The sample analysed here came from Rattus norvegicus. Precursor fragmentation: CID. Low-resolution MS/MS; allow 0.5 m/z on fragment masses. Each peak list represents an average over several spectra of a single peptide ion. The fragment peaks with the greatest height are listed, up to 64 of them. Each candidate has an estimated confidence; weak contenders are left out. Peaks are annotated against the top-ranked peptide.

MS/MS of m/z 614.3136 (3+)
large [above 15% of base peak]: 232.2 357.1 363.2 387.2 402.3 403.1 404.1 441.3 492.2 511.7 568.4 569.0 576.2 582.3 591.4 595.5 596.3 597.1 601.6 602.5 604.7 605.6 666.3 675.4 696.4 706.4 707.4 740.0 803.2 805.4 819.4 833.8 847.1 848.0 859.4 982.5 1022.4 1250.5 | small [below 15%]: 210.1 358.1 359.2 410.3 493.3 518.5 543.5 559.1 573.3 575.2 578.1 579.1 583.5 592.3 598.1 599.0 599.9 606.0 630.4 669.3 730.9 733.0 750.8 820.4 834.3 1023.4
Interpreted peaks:
492.2,y4+
706.4,y6+
675.4,b12++
819.4,y7+
740.0,b13++
568.4,b10++
363.2,y3+
441.3,a5+
582.3,b6+
591.4,y5+
805.4,b14++
511.7,b9++
859.4,b8+
1022.4,b9+
848.0,y15-H2O++
1250.5,b11+
232.2,y2+
666.3,b12-H2O++
707.4,y6+ isotope
696.4,b7+
833.8,b15++
982.5,y8+
820.4,y7+ isotope
410.3,y7++
592.3,y5+ isotope
750.8,y13++
493.3,y4+ isotope
730.9,b13-H2O++
630.4,y10++
573.3,y9++ or y5-H2O+
1023.4,b9+ isotope
Best hit: QLVAGINYYLDVEMGR (confident)
PTMs: none | Molecular formula: C82H129N21O25S | Intensity explained: 58% | Cleavages seen: 11 of 15 | Source protein: Cystatin-C (Cst3, P14841) | Residues: 75-90